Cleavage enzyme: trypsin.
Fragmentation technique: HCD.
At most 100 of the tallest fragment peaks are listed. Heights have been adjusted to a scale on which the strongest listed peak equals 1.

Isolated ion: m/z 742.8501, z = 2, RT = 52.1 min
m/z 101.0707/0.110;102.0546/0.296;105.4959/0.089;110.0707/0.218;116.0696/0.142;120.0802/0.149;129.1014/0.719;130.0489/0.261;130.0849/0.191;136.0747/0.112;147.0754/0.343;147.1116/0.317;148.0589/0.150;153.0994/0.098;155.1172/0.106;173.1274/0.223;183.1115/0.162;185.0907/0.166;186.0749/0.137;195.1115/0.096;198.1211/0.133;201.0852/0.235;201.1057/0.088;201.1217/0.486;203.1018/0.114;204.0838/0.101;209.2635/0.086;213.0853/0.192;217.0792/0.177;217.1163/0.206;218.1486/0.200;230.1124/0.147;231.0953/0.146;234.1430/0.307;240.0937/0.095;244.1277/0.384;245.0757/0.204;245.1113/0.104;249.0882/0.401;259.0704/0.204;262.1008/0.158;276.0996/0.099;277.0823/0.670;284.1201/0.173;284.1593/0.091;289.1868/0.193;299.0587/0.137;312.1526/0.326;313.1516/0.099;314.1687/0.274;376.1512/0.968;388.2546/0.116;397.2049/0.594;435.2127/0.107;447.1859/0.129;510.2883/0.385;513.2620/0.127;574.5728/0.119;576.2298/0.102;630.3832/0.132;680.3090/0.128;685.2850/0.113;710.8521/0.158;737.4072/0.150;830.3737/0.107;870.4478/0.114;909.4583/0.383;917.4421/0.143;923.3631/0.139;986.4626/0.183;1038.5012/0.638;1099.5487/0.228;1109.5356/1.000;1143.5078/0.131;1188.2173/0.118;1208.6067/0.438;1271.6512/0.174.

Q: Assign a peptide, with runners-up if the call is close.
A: M(+15.99)EVAEGDQVIYSK [near certain, 99%]

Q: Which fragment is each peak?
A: imm. Q = 101.0707, imm. E = 102.0546, y1-18 = 129.1014, y1-17 = 130.0849, imm. Y = 136.0747, y1 = 147.1116, internal AE = 201.0852, b2-64 = 213.0853, y2-17 = 217.1163, y2 = 234.1430, a2 = 249.0882, b2-18 = 259.0704, b2 = 277.0823, b3-64 = 312.1526, b3 = 376.1512, y3 = 397.2049, b4 = 447.1859, y4 = 510.2883, b5 = 576.2298, y6 = 737.4072, y8 = 909.4583, y9 = 1038.5012, y10 = 1109.5356, y11 = 1208.6067

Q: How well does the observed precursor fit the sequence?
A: Calculated m/z 742.8505 implies an error of -0.5 ppm.

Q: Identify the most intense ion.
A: m/z: 1109.5356 | Ion: y10 | Description: the last 10 residues (AEGDQVIYSK), charge 1+

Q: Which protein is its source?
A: Co-chaperonin GroES (groES, A0ABX6JC23), residues 56 to 68.

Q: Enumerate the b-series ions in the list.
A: b2, b3, b4 and b5.